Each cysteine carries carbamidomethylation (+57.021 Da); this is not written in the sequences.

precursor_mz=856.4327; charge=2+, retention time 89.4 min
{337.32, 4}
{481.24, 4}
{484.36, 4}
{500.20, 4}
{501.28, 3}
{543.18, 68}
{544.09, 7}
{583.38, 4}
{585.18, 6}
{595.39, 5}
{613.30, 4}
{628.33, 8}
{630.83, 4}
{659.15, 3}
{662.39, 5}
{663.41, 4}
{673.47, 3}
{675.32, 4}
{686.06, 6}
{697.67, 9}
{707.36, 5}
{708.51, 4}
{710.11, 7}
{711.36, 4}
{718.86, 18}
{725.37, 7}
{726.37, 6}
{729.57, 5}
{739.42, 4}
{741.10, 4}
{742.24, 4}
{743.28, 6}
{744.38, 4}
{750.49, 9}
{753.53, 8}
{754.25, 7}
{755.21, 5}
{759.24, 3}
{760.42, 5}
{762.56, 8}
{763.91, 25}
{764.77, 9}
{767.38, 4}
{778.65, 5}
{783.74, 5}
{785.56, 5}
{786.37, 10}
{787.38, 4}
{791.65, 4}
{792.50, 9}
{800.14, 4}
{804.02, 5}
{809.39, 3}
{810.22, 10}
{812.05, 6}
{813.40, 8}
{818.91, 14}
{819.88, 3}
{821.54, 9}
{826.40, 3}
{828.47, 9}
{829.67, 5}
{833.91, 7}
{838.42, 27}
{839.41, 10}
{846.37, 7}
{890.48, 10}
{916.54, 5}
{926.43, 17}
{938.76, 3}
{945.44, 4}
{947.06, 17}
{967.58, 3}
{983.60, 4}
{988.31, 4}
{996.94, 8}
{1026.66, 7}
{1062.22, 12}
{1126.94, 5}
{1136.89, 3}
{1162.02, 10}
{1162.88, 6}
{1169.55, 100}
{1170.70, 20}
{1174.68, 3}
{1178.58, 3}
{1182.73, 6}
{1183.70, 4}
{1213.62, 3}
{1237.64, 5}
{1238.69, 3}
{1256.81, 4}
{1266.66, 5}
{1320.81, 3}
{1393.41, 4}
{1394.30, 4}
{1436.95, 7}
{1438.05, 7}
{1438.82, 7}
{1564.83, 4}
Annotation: y6 at 543.18; y8 at 786.37; b6 at 628.33; b8 at 813.40; b9 at 926.43; b10 at 983.60; b11 at 1169.55; b12 at 1266.66; b14^2 at 718.86; b16^2 or y16-H2O^2 at 818.91; y6 isotope at 544.09; y8 isotope at 787.38; b11 isotope at 1170.70
Best hit: GNTAFHGQIGWPGISLG - very high
Theoretical neutral mass: 1710.8478 Da; Matched intensity: 35%; Bonds covered: 7 of 16; Protein match: Outer membrane protein beta-barrel domain-containing protein (MXAN_5716, Q1D0G9); Location: 62-78; Species: Myxococcus xanthus; Observed mass: 1710.851 Da; Order not shown by the fragments: G1-H6, G7-Q8, G13-I14, S15-G17

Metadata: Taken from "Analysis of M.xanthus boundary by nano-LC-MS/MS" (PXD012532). This sample is of Myxococcus xanthus DK 1622 origin. The proteins had been digested by trypsin. Instrument: LTQ Orbitrap Velos; fragmentation: CID. Fragment tolerance: 0.5 m/z.